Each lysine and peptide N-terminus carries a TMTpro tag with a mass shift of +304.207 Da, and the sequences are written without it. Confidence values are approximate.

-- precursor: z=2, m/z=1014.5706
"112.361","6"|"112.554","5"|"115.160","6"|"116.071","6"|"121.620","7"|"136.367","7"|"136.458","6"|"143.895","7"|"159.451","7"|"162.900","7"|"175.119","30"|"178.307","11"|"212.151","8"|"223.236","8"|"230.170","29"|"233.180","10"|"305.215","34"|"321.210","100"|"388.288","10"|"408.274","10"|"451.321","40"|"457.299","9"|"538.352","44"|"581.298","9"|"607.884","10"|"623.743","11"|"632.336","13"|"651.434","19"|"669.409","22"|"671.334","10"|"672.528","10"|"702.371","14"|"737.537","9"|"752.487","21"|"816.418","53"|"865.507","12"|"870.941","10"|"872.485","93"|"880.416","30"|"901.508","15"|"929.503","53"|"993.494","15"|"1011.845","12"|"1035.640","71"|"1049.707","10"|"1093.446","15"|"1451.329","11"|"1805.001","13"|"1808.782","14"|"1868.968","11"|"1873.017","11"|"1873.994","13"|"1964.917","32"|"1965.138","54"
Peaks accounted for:
305.22  cleaved tag
451.32  y1
538.35  y2
581.30  b2
651.43  y3
702.37  b4-CH4SO
752.49  y4
816.42  b5-CH4SO
880.42  b5
929.50  b6-CH4SO
993.49  b6
1035.64  y7
Interpretation: M(+15.99)ENANIPSVTLSK, 99%
Monoisotopic mass: 2027.1218 Da | Error: +2.4 ppm | Protein: Type II inositol 1,4,5-trisphosphate 5-phosphatase (Inpp5b, Q8K337) | Location: 662-674 | Taxon: Mus musculus | Order taken from the database: M1-E2, N3-N5, P7-V9

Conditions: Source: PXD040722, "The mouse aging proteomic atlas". The sample comes from Mus musculus. Sample conditions: strain: C57BL/6J; genotype: wild type; mixed in run: ages 6, 15, 24 and 30 months. Proteolysis was carried out with trypsin. These spectra were measured on Orbitrap Fusion Lumos.